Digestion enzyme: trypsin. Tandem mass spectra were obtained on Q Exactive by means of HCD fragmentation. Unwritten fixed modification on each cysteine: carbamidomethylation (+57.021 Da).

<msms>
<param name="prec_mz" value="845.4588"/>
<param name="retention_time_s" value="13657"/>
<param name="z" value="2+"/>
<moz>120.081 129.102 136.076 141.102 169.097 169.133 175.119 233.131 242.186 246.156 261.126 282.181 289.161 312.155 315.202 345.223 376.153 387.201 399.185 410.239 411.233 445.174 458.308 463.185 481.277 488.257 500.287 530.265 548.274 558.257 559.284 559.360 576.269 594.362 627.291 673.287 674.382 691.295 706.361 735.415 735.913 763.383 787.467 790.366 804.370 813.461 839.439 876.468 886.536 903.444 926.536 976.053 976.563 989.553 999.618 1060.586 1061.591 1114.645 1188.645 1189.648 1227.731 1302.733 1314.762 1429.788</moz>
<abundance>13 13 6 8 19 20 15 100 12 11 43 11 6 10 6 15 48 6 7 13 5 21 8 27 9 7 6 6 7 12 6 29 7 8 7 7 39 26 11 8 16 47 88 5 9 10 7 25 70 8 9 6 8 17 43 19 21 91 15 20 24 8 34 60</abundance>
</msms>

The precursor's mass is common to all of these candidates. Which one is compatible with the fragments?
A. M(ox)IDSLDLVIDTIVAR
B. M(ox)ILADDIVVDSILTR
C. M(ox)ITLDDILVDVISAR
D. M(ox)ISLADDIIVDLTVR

Pick A, M(ox)IDSLDLVIDTIVAR. Matched b and y ions per candidate: 19 for A, 3 for B, 4 for C and 3 for D.

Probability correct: 99%
Ions assigned: 175.12 (y1), 246.16 (y2), 345.22 (y3), 458.31 (y4), 559.36 (y5), 674.38 (y6), 787.47 (y7), 886.54 (y8), 999.62 (y9), 1114.65 (y10), 1227.73 (y11), 1314.76 (y12), 1429.79 (y13), 261.13 (b2), 376.15 (b3), 463.19 (b4), 576.27 (b5), 691.30 (b6), 903.44 (b8), 312.16 (b3-CH4SO), 399.19 (b4-CH4SO), 445.17 (b4-H2O), 558.26 (b5-H2O), 673.29 (b6-H2O), 233.13 (a2), 548.27 (a5), 813.46 (parent-CH4SO²⁺)